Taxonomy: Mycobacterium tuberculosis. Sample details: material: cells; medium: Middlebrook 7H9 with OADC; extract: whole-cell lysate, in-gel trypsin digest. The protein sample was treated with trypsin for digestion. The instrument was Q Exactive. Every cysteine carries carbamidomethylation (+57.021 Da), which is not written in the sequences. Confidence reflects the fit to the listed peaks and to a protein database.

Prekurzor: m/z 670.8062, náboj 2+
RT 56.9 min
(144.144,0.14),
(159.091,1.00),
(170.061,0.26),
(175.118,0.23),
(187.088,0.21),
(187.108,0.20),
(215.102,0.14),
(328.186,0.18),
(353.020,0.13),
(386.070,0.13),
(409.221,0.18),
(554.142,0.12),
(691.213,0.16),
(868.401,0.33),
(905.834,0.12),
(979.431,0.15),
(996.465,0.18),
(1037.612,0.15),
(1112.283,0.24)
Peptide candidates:
#1 SAWQCALDYAR [0.90]
PTMs: only the fixed ones
Molecular formula: C58H85N17O18S
Calculated monoisotopic mass: 1339.5979 Da
Backbone bonds with an ion: 4 of 10
Order not shown by the fragments: S1-W3, C5-D8, Y9-A10
Assigned peaks:
- 159.09: immonium W
- 175.12: y1
- 409.22: y3
- 868.40: y7
- 979.43: y8-NH3
- 996.47: y8